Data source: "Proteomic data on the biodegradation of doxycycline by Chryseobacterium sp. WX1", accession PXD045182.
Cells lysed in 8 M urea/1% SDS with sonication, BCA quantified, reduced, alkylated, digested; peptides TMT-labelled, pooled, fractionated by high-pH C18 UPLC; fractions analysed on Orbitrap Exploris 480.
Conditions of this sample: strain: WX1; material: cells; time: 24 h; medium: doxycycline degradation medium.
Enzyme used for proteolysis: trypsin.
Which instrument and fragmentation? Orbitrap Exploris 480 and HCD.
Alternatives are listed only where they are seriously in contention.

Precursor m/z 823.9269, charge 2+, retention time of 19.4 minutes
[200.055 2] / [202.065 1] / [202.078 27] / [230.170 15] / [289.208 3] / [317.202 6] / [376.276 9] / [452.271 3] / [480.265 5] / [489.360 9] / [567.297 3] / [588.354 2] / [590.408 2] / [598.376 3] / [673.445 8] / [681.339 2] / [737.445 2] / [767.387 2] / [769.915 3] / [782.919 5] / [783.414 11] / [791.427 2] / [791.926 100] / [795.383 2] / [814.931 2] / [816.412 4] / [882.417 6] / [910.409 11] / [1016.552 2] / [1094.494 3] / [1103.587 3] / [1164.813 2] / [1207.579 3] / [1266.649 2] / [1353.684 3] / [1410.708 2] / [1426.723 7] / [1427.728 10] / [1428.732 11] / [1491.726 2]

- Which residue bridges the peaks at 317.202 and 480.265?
  The two peaks differ by 163.063; this matches tyrosine (Y), residue mass 163.063.

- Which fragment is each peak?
  * 376.276 = y1 +K(+229.16)
* 489.360 = y2 +L
* 590.408 = y3 +T
* 737.445 = y4 +M(+15.99)
* 317.202 = b1 +(+229.16)-S
* 480.265 = b2 +Y
* 567.297 = b3 +S
* 681.339 = b4 +N
* 795.383 = b5 +N
* 910.409 = b6 +D
* 673.445 = y4-CH4SO
* 1016.552 = y7-CH4SO
* 1103.587 = y8-CH4SO
* 1266.649 = y9-CH4SO
* 1094.494 = b8-CH4SO
* 1207.579 = b9-CH4SO
* 289.208 = a1
* 452.271 = a2
* 767.387 = a5
* 882.417 = a6
* 791.926 = precursor-CH4SO++
* 230.170 = intact tag

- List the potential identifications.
  (+229.16)-SYSNNDM(+15.99)TLK(+229.16) (firm)

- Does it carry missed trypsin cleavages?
  No, none.

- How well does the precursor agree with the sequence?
  The calculated m/z comes out at 823.9266, for an error of +0.3 ppm.

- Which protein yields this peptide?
  TonB-dependent siderophore receptor (EU348_10515, A0A411DMP3, Chryseobacterium indologenes), residues 361 to 370; it is shared, with other genes numbering 1.

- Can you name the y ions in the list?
  y1, y2, y3 and y4.